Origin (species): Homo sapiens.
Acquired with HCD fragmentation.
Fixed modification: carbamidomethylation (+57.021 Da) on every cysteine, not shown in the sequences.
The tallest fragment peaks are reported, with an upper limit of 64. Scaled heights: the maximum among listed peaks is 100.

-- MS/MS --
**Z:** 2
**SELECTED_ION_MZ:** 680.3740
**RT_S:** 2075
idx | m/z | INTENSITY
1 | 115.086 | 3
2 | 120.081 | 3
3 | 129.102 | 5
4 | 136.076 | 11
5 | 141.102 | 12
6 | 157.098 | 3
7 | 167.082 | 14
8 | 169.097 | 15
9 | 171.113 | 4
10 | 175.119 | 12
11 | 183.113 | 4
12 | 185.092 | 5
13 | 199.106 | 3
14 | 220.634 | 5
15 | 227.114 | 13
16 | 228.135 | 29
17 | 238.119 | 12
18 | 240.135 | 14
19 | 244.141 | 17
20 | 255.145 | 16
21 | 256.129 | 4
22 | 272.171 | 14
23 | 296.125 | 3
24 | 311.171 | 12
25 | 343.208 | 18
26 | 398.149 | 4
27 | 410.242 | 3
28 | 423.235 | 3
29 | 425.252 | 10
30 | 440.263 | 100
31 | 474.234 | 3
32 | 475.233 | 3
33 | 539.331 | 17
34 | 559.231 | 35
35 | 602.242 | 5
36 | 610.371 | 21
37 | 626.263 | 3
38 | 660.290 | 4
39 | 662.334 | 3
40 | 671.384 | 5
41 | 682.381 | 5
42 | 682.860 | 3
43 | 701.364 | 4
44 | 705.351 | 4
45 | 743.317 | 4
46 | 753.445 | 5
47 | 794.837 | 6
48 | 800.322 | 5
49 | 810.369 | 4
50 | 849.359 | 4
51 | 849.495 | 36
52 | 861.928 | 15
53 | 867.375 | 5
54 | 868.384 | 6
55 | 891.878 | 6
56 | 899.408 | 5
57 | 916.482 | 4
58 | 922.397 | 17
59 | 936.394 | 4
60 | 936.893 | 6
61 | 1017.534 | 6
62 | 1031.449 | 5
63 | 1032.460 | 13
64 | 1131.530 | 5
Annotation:
mz,ion
175.119,y1
272.171,y2
343.208,y3
440.263,y4
539.331,y5
610.371,y6
849.495,y9
425.252,y9^2
185.092,b2
256.129,b3
1017.534,b12
255.145,y2-17
423.235,y4-17
167.082,b2-18
238.119,b3-18
157.098,a2
228.135,a3
141.102,internal AP-28
169.097,internal AP
171.113,internal AV
240.135,internal APA
311.171,internal APAA
410.242,internal PAAAV
Putative peptide: PSAPSAPAAAVPAPR
Est. probability: 99%
Chemical formula: C60H98N18O18
Theoretical neutral mass: 1358.7306 Da
Intensity explained: 59%
Cleavages seen: 9 of 14
Protein: Heparan sulfate glucosamine 3-O-sulfotransferase 2 (HS3ST2, Q9Y278)
Residues whose order the peaks leave open: P1-S2, P4-A6, P7-A9